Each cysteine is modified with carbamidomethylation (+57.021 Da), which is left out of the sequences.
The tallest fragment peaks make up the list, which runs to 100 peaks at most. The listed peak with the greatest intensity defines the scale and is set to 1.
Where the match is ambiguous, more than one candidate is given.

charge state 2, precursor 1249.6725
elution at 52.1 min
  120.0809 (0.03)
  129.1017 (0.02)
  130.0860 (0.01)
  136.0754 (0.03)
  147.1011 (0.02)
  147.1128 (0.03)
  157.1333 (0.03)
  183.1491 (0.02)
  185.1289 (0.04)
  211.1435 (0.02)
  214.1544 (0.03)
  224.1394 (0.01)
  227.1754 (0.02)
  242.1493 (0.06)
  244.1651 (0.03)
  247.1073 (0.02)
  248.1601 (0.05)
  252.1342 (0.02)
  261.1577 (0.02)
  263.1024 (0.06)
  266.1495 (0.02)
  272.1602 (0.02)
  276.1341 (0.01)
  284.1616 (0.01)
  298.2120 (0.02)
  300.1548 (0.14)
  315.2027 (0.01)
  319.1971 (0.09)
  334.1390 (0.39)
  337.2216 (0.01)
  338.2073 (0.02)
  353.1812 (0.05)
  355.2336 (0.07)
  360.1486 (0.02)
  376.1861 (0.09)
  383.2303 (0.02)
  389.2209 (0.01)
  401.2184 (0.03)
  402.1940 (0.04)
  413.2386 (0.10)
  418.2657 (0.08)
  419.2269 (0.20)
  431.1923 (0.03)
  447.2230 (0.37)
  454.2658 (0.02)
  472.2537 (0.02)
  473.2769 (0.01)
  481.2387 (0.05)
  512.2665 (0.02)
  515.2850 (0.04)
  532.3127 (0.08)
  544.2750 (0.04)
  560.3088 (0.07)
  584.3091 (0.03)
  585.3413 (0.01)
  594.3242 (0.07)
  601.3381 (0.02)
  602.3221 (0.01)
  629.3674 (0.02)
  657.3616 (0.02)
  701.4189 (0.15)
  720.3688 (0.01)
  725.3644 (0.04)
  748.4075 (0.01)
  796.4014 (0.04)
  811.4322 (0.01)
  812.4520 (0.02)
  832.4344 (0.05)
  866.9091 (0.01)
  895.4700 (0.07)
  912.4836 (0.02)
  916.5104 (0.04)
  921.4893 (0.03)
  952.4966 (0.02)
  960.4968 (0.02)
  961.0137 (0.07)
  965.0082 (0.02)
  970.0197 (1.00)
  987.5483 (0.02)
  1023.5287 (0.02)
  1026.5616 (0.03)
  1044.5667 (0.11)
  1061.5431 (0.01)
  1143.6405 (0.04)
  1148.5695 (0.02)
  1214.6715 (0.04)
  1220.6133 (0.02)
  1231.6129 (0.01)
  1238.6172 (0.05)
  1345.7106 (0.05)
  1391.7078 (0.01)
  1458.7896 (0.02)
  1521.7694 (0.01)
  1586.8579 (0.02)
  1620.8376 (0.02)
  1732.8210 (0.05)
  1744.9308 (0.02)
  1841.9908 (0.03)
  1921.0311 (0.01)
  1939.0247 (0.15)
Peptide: FDAILPPGTGAIMAVGASQPSVVATK (confidence 99%)
Formula: C112H184N28O34S | Monoisotopic mass: 2497.3250 Da | Mass error: +2.2 ppm | Backbone bonds with an ion: 20 of 25
Annotated peaks:
- y(1), 147.1128
- y(2), 248.1601
- y(3), 319.1971
- y(4), 418.2657
- y(7), 701.4189
- y(9), 916.5104
- y(10), 987.5483
- y(11), 1044.5667
- y(12), 1143.6405
- y(13), 1214.6715
- y(14), 1345.7106
- y(15), 1458.7896
- y(17), 1586.8579
- y(19), 1744.9308
- y(20), 1841.9908
- y(20)++, 921.4893
- y(21), 1939.0247
- y(21)++, 970.0197
- y(22)++, 1026.5616
- b(2), 263.1024
- b(3), 334.1390
- b(4), 447.2230
- b(5), 560.3088
- b(6), 657.3616
- b(8), 811.4322
- b(9), 912.4836
- y(1)-H2O, 129.1017
- y(1)-NH3, 130.0860
- y(8)-NH3, 812.4520
- y(21)-H2O, 1921.0311
- y(21)-H2O++, 961.0137
- a(4), 419.2269
- a(5), 532.3127
- a(6), 629.3674
- int(AI-CO), 157.1333
- int(LP-CO), 183.1491
- int(AI), 185.1289
- int(LP), 211.1435
- int(IL), 227.1754
- int(GAI), 242.1493
- int(PPG), 252.1342
- int(PSV-H2O), 266.1495
- int(VAT), 272.1602
- int(PSV), 284.1616
- int(AIL), 298.2120
- int(DAI), 300.1548
- int(PPGT), 353.1812
- int(PSVV), 383.2303
- int(DAIL), 413.2386
- int(PSVVA), 454.2658
- int(PPGTGA), 481.2387
- imm. F, 120.0809

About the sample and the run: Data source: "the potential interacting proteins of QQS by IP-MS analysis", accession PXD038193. Sample from Arabidopsis thaliana. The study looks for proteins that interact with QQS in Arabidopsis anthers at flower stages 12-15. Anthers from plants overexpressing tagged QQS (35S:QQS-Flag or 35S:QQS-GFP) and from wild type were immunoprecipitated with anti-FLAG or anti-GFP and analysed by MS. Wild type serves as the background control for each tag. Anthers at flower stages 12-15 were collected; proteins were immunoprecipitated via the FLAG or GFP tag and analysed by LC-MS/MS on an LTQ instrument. Experimental condition: material: anthers; time: flower stage 12-15; genotype: QQS overexpression (35S:QQS-Flag); extract: anti-FLAG immunoprecipitation. Proteolytic enzyme: trypsin. Fragmentation was carried out by HCD, with LTQ as the instrument.